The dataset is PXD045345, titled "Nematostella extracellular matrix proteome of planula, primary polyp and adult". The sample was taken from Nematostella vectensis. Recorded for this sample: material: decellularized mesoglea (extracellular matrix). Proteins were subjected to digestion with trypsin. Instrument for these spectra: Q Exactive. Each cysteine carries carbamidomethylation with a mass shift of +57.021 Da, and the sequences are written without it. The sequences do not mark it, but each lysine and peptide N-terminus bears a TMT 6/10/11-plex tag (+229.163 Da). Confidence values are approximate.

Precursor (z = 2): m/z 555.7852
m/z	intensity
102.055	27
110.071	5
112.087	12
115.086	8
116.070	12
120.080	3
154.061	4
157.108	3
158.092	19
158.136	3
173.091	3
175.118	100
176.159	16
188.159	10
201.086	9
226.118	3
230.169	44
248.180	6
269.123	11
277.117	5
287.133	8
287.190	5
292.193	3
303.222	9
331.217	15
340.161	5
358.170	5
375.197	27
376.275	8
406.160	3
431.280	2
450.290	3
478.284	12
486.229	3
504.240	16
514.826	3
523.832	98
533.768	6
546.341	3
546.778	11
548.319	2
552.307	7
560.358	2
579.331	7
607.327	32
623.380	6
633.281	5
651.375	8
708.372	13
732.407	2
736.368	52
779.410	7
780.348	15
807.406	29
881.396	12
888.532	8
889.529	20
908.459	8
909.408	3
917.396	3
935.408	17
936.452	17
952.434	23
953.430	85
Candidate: TFEEAER (confident)
Mods: only the fixed ones; Calculated mass: 1109.5556 Da; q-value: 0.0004; Source protein: Protein kinase domain-containing protein (NEMVEDRAFT_v1g82599, A7RIM4); Location: 827-833; Taxon: Nematostella vectensis; Observed mass: 1109.556 Da
Ions assigned: 175.118 -> y1 | 736.368 -> b4 | 230.169 -> tag ion | 607.327 -> b3 | 807.406 -> b5 | 102.055 -> imm. E | 375.197 -> y3 | 158.092 -> y1-NH3 | 936.452 -> b6 | 504.240 -> y4 | 780.348 -> y6 | 331.217 -> b1 | 708.372 -> a4 | 112.087 -> imm. R-NH3 | 478.284 -> b2 | 546.778 -> precursor-H2O 2+ | 201.086 -> internal-EA | 303.222 -> a1 | 287.133 -> y2-NH3 | 908.459 -> a6 | 779.410 -> a5 | 579.331 -> a3 | 633.281 -> y5 | 277.117 -> internal-FE | 358.170 -> y3-NH3 | 120.080 -> imm. F | 173.091 -> internal-EA-CO | 157.108 -> y1-H2O | 450.290 -> a2 | 486.229 -> y4-H2O | 406.160 -> internal-FEE